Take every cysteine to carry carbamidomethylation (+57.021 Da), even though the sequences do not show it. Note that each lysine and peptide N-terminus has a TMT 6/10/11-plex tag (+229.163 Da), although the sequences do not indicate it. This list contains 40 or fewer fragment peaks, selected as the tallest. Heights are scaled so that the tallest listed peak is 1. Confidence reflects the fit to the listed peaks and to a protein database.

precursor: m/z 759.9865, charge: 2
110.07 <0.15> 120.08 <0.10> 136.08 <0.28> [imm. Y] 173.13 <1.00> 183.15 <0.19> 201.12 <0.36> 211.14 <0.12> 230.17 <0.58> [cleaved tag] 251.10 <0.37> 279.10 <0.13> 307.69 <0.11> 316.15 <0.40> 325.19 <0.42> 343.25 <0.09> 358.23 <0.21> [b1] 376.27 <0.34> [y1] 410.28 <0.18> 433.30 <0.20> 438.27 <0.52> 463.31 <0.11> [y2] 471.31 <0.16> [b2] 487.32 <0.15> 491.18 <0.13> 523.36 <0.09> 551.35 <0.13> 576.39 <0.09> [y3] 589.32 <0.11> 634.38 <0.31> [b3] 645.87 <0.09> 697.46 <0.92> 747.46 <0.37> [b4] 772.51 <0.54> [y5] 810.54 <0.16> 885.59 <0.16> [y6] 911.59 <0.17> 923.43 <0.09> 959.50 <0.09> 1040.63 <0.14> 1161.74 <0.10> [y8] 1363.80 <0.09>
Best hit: QLYLPVLSK [0.99]
Modified residues: only the fixed ones
Chemical formula: C67[13C]8H125N13[15N]2O17
Calculated monoisotopic mass: 1517.9587 Da
Mass error: -0.2 ppm
Explained intensity: 33%
Source protein: Importin N-terminal domain-containing protein (XPO1, A0ABI7VS72)
Precursor neutral mass: 1517.958 Da
Order not fixed by the main ion series: P5-V6

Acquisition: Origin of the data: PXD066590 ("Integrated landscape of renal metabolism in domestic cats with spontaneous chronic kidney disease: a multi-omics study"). Sample: Felis catus. Sample details: material: kidney cortex. Enzymatic digestion was performed using trypsin. Instrument = Orbitrap Fusion Lumos.